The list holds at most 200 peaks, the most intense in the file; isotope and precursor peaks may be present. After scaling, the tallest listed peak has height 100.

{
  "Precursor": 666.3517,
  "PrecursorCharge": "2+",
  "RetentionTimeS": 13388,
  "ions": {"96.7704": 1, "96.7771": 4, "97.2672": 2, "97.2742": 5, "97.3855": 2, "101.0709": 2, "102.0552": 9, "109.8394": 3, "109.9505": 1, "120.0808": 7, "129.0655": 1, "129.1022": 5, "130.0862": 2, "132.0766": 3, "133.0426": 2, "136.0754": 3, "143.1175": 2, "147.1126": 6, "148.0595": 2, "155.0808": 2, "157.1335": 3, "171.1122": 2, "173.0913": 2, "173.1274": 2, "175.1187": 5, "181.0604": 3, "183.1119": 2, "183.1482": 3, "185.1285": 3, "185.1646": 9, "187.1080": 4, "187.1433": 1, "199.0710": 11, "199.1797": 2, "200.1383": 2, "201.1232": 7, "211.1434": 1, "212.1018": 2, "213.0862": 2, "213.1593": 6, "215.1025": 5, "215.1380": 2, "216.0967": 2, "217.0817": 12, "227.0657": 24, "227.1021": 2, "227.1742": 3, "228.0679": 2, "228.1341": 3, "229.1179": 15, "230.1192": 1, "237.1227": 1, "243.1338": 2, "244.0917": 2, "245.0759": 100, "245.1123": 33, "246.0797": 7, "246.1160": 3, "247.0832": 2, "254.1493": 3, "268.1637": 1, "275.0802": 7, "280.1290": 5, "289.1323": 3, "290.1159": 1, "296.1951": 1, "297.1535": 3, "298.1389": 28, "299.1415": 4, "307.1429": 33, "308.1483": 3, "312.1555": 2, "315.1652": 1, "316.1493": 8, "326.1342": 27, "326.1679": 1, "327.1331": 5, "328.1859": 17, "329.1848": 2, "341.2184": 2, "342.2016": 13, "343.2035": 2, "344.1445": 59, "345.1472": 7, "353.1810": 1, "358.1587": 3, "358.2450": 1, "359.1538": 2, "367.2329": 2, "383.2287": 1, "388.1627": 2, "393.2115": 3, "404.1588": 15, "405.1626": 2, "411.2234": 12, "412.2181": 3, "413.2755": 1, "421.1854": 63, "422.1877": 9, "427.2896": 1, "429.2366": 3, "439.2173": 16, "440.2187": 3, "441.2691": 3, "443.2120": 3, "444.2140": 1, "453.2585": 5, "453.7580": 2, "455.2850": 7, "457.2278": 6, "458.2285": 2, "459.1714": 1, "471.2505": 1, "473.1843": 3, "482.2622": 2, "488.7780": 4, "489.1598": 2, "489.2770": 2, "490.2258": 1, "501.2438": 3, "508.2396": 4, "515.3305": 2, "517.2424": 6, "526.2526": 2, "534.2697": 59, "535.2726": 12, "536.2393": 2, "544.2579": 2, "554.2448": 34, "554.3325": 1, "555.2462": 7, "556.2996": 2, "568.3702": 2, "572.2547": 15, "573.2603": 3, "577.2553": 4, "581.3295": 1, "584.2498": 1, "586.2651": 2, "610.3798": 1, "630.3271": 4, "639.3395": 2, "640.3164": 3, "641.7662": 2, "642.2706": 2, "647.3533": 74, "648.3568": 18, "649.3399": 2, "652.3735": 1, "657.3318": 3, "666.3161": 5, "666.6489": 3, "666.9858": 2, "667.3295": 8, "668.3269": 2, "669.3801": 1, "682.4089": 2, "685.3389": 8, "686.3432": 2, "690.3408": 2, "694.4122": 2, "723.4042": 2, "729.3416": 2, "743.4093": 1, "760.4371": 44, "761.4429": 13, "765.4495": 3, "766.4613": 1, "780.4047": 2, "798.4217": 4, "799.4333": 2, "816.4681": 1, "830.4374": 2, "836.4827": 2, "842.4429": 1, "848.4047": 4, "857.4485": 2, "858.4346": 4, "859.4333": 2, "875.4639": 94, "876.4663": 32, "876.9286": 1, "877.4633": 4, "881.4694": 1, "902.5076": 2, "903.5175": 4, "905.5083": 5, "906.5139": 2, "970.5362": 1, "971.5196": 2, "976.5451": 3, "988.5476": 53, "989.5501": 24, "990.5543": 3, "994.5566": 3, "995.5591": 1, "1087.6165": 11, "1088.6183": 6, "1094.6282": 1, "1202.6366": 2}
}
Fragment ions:
102.0552 a1
129.1022 y1-H2O
130.0862 y1-NH3
133.0426 imm. C(cam)
147.1126 y1
185.1646 internal-VL-CO
187.1080 internal-DV-CO
199.1797 internal-IL-CO
200.1383 internal-LN-CO
201.1232 internal-LD-CO
213.1593 internal-VL
215.1025 internal-DV
217.0817 a2
227.0657 b2-H2O
227.1742 internal-IL
228.0679 b2-H2O isotope
228.1341 internal-LN
229.1179 internal-LD
230.1192 internal-LD isotope
245.0759 b2
246.0797 b2 isotope
247.0832 internal-NC[+57.0215]-CO
275.0802 internal-NC[+57.0215]
289.1323 y2-H2O
290.1159 y2-NH3
307.1429 y2
308.1483 y2 isotope
316.1493 a3
326.1342 b3-H2O
328.1859 internal-DVL
341.2184 internal-LLN
342.2016 internal-LDI
343.2035 internal-LDI isotope
344.1445 b3
345.1472 b3 isotope
388.1627 internal-LNC[+57.0215]
404.1588 y3-NH3
405.1626 y3-NH3 isotope
421.1854 y3
422.1877 y3 isotope
429.2366 a4
439.2173 b4-H2O
440.2187 b4-H2O isotope
441.2691 internal-VLDI
443.2120 internal-DVLD
444.2140 internal-DVLD isotope
455.2850 internal-LDIL
457.2278 b4
458.2285 b4 isotope
517.2424 y4-NH3
534.2697 y4
535.2726 y4 isotope
544.2579 a5
554.2448 b5-H2O
555.2462 b5-H2O isotope
572.2547 b5
573.2603 b5 isotope
630.3271 y5-NH3
647.3533 y5
648.3568 y5 isotope
685.3389 b6
686.3432 b6 isotope
743.4093 y6-NH3
760.4371 y6
761.4429 y6 isotope
780.4047 b7-H2O
798.4217 b7
857.4485 y7-H2O
858.4346 y7-NH3
859.4333 y7-NH3 isotope
875.4639 y7
876.4663 y7 isotope
877.4633 y7 2nd isotope
970.5362 y8-H2O
971.5196 y8-NH3
988.5476 y8
989.5501 y8 isotope
990.5543 y8 2nd isotope
1087.6165 y9
1088.6183 y9 isotope
1202.6366 y10
Peptide: EDVLDILLNC[+57.0215]K (prob. 90%)
Formula: C57H98N14O20S
Precursor mass error: +6.4 ppm
Cleavages seen: 10 of 10
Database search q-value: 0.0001
Precursor neutral mass: 1330.689 Da
Order taken from the database: none

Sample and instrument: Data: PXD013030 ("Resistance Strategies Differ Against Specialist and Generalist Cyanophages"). Proteolysis was carried out with trypsin. Fragmentation: HCD; instrument: Q Exactive.